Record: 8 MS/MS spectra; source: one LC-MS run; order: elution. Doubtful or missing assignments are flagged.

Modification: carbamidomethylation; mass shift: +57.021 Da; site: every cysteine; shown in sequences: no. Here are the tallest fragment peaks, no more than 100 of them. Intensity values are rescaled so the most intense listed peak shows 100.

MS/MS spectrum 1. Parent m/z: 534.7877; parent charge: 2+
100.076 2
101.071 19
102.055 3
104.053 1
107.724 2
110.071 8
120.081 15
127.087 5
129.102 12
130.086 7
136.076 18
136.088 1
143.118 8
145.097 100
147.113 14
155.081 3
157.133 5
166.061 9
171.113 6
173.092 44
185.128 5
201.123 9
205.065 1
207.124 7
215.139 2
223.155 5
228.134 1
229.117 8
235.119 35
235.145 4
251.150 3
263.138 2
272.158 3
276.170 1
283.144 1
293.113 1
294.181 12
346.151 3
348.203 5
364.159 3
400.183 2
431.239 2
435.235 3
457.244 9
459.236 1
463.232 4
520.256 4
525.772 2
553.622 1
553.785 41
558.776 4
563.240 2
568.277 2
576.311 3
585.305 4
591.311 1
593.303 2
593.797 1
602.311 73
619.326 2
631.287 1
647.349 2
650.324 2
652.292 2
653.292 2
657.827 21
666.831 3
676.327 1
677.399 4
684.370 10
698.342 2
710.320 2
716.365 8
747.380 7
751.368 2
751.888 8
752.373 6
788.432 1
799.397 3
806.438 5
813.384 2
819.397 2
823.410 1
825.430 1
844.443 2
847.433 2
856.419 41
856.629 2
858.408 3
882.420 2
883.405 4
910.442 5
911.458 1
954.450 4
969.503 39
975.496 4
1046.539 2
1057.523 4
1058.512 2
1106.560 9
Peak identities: immonium E at 102.055, immonium F at 120.081, y1-H2O at 129.102, y1-NH3 at 130.086, immonium Y at 136.076, y1 at 147.113, a2 at 235.145, b2 at 263.138, b6 at 653.292, y7 at 677.399, b7 at 710.320, y8-H2O at 788.432, y8 at 806.438, y9 at 969.503
Candidate: VYEFGGGIVK (0.80) / VYEFGGGLVK (0.10)
The sequence fits with Ile and with Leu.
Apparently also in the isolation window: TAVEPHIGDVQYFK/3 at m/z 535.27, with b2 at 173.092, b3 at 272.158, y2 at 294.181, y3 at 457.244, y4 at 585.305, y5 at 684.370, y6 at 799.397, y7 at 856.419, y9 at 1106.560

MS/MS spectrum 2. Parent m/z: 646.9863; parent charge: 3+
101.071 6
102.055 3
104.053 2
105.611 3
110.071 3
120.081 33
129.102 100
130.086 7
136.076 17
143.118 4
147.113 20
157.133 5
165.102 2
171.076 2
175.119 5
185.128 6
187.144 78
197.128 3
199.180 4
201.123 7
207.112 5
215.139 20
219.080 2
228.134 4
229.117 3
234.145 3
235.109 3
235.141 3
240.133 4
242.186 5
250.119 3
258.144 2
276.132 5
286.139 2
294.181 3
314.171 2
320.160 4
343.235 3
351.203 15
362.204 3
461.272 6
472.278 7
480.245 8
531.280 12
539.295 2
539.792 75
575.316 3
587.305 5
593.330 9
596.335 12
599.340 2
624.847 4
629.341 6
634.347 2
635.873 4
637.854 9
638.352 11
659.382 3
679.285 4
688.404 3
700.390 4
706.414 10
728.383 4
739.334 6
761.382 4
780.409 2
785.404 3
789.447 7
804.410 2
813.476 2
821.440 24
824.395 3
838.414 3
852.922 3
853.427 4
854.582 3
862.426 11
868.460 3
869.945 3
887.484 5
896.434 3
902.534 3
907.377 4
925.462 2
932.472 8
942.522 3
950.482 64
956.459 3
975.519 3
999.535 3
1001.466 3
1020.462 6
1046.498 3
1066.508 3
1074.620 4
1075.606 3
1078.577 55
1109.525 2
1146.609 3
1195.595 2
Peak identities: immonium Q at 101.071, immonium M at 104.053, immonium F at 120.081, y1-H2O at 129.102, y1-NH3 at 130.086, y1 at 147.113, a2 at 207.112, b2 at 235.109, y2-NH3 at 258.144, y5 at 575.316, y12²⁺ at 635.873, y6 at 688.404, y7 at 789.447, b16-NH3²⁺ at 824.395, y16²⁺ at 852.922, y16²⁺ iso1 at 853.427, y17²⁺ at 896.434, y8 at 902.534, y10 at 1074.620
Candidate: FSGDM(ox)DPVTALTIDKGQK (0.90)
Share of listed intensity explained: 24%
Apparently also in the isolation window: TLKEDILEGFK/2 at m/z 646.86, with b2 at 215.139, y2 at 294.181, b3 at 343.235, y3 at 351.203, b4 at 472.278, y4 at 480.245, b5 at 587.305, y5 at 593.330, b6 at 700.390, y6 at 706.414, b7 at 813.476, y7 at 821.440, b8 at 942.522, y8 at 950.482, b9 at 999.535, y9 at 1078.577, b10 at 1146.609

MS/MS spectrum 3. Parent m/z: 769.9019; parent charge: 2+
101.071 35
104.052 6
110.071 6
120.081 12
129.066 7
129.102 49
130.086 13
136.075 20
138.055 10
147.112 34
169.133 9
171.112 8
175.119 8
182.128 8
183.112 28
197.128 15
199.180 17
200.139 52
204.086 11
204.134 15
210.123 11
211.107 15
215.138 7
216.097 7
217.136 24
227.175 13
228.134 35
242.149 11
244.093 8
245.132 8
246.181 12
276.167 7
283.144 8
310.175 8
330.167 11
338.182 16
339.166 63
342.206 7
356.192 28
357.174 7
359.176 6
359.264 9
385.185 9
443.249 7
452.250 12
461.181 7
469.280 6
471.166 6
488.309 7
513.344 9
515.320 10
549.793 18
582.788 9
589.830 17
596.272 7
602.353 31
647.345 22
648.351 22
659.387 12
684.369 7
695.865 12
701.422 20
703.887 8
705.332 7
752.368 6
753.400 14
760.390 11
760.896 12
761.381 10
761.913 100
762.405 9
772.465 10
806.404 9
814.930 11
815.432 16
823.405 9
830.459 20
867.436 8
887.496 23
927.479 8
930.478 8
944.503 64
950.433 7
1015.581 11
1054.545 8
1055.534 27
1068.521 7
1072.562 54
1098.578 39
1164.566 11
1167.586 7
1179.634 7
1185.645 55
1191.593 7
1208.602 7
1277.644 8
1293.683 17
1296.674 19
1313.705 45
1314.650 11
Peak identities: immonium M at 104.052, immonium Y at 136.075, y1 at 175.119, b2-CH4SO at 183.112, y2 at 276.167, y10²⁺ at 589.830, y5 at 602.353, y6 at 659.387, precursor-H2O²⁺ at 760.896, precursor-NH3²⁺ at 761.381, y7 at 772.465, y8 at 887.496, y9 at 1015.581
Candidate: M(ox)VNYKDLGLVNTR (0.90)
Share of listed intensity explained: 12%

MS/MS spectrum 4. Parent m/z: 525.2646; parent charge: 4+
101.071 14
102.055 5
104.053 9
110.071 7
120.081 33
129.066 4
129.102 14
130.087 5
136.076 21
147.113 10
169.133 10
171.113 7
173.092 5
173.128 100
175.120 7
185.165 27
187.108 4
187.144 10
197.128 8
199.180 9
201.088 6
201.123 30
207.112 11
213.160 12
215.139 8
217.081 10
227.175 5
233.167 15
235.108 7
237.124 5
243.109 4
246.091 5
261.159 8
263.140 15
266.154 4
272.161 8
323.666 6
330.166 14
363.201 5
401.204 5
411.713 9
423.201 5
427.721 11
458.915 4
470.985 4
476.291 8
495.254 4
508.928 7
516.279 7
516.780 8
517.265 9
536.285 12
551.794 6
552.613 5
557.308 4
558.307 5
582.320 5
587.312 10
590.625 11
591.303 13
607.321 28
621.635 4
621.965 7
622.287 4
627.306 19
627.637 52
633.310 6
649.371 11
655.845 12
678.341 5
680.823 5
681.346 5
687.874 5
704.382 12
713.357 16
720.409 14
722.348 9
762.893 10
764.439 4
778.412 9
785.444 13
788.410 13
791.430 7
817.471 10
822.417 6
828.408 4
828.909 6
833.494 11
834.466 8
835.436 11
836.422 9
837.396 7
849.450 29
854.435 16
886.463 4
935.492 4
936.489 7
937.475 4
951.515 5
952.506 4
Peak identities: immonium Q at 101.071, immonium E at 102.055, immonium M at 104.053, immonium H at 110.071, a2 at 173.128, y1 at 175.120, b2 at 201.123, y4²⁺ at 266.154, y5²⁺ at 323.666, y8²⁺ at 495.254, y13³⁺ at 508.928, y9²⁺ at 551.794, y14³⁺ at 552.613, y10²⁺ at 587.312, y15³⁺ at 590.625, y16³⁺ at 633.310, y11²⁺ at 655.845, y12²⁺ at 713.357, y13²⁺ at 762.893, y14²⁺ at 828.408, y14²⁺ iso1 at 828.909
Candidate: SIQNMVDHALTIEDRAER (0.99)
Share of listed intensity explained: 27%
Apparently also in the isolation window: SIAEIITM(ox)R/2 at m/z 525.29, with b3 at 272.161, b4 at 401.204, y3 at 423.201, y4 at 536.285, y5 at 649.371, y6 at 778.412, y7 at 849.450

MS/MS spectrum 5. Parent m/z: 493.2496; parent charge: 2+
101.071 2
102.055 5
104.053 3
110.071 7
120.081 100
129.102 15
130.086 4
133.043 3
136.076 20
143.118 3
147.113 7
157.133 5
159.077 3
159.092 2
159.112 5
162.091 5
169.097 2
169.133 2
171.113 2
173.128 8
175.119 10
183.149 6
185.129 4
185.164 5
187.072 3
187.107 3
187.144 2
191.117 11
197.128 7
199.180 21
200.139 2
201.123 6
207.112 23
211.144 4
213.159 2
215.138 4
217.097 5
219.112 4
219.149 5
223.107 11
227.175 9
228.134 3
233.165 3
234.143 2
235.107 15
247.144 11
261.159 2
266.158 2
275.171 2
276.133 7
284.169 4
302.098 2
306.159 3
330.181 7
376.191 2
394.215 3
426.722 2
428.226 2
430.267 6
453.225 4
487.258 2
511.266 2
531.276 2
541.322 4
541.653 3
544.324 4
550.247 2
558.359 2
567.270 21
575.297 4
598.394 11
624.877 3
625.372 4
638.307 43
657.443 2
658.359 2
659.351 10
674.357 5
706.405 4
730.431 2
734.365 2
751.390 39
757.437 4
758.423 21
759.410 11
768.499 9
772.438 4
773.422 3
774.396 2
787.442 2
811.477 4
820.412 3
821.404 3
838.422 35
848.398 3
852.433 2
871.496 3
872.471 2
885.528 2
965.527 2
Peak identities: immonium M at 104.053, immonium F at 120.081, internal LA-CO at 157.133, internal SL-CO at 173.128, y1 at 175.119, internal LA at 185.129, internal SL at 201.123, a2 at 207.112, b2-H2O at 217.097, b2 at 235.107, y2 at 306.159, b3-H2O at 330.181, y3 at 453.225, y4-NH3 at 550.247, y4 at 567.270, y5 at 638.307, y6-NH3 at 734.365, y6 at 751.390, y7-H2O at 820.412, y7-NH3 at 821.404, y7 at 838.422
Candidate: FSLANFMR (0.99)
Share of listed intensity explained: 47%

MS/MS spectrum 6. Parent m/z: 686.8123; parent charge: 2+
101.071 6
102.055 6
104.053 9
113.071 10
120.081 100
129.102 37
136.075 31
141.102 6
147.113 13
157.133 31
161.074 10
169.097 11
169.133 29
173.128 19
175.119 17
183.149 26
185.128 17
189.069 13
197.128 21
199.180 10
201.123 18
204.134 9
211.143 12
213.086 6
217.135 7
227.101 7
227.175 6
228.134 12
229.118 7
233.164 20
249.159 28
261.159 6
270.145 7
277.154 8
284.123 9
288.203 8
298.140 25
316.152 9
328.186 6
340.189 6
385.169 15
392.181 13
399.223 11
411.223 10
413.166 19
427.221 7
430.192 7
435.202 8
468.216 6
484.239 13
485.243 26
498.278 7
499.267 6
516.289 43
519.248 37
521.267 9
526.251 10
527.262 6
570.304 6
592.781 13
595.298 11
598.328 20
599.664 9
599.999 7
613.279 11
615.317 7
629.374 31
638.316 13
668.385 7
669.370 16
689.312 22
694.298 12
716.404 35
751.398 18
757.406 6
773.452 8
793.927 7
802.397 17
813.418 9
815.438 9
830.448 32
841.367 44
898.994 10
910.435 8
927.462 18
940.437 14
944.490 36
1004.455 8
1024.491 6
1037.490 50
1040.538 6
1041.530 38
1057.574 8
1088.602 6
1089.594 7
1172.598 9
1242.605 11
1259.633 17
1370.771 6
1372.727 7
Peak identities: immonium M at 104.053, immonium F at 120.081, y1-H2O at 129.102, y1 at 147.113, a2 at 161.074, b2 at 189.069, y2 at 204.134, y4 at 435.202, y9²⁺ at 519.248, y10²⁺ at 592.781, y6 at 694.298, y7 at 841.367, y8 at 940.437, y9 at 1037.490
Candidate: GMFPVFCVCAGK (0.99)
Share of listed intensity explained: 24%
Apparently also in the isolation window: LYDPAEISDLNNSINNLR/3 at m/z 687.68, with y1 at 175.119, b2 at 277.154, y2 at 288.203, b3 at 392.181, y4 at 516.289, y5 at 629.374, b6 at 689.312, y6 at 716.404, b7 at 802.397, y7 at 830.448, y8 at 944.490, b9 at 1004.455, y9 at 1057.574, y10 at 1172.598, y11 at 1259.633

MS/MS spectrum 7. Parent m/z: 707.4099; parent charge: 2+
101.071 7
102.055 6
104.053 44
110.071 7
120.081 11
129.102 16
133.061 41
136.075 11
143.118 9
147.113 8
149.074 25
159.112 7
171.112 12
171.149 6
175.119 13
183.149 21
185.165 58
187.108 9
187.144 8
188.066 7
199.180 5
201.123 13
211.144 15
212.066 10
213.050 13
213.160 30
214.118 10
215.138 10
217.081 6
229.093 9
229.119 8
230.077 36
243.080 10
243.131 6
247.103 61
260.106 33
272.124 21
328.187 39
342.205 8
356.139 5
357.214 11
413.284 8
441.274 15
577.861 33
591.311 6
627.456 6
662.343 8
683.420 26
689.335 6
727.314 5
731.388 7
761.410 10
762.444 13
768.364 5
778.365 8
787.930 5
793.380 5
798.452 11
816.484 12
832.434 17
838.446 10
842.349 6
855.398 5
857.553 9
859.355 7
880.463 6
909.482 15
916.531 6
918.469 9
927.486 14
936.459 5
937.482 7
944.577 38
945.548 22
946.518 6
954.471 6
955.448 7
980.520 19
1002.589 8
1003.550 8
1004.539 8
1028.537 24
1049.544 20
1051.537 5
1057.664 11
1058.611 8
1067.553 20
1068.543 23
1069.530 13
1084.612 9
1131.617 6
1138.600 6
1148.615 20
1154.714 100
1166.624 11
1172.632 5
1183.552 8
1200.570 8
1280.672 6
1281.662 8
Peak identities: immonium Q at 101.071, immonium E at 102.055, immonium M at 104.053, y1 at 175.119, b2-NH3 at 243.080, b2 at 260.106, y10²⁺ at 577.861, y5 at 627.456, y7 at 857.553, y8 at 944.577, y9 at 1057.664, y10 at 1154.714
Candidate: MQPLSTELILIR (0.99)
Share of listed intensity explained: 22%
Apparently also in the isolation window: VLDLIAHM(ox)ASVNN/2 at m/z 706.86, with y1 at 133.061, b2 at 213.160, y2 at 247.103, b3 at 328.187, b4 at 441.274, b8 at 909.482, b9 at 980.520, b10 at 1067.553, b11 at 1166.624, y11 at 1200.570, b12 at 1280.672

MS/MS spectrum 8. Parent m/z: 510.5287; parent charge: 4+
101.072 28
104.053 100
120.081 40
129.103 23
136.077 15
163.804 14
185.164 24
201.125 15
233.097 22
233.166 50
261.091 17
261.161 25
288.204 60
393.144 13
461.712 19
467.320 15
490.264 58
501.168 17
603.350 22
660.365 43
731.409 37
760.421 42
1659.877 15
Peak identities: immonium Q at 101.072, immonium M at 104.053, internal LS at 201.125, a2 at 233.097, b2 at 261.091, y2 at 288.204, y4 at 490.264, y5 at 603.350, y6 at 660.365, y7 at 731.409
Candidate: MEIVHTIKDLQAGLSDLR (0.90)
Share of listed intensity explained: 56%

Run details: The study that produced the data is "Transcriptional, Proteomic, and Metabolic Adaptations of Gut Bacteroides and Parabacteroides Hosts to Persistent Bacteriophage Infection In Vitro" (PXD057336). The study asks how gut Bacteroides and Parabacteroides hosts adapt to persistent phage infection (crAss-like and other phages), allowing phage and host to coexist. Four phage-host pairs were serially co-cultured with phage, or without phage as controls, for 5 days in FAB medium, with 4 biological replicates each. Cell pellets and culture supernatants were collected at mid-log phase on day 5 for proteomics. Enzymatic digestion was performed using trypsin. The fragmentation method was HCD, and the measurements were made on Orbitrap Exploris 480.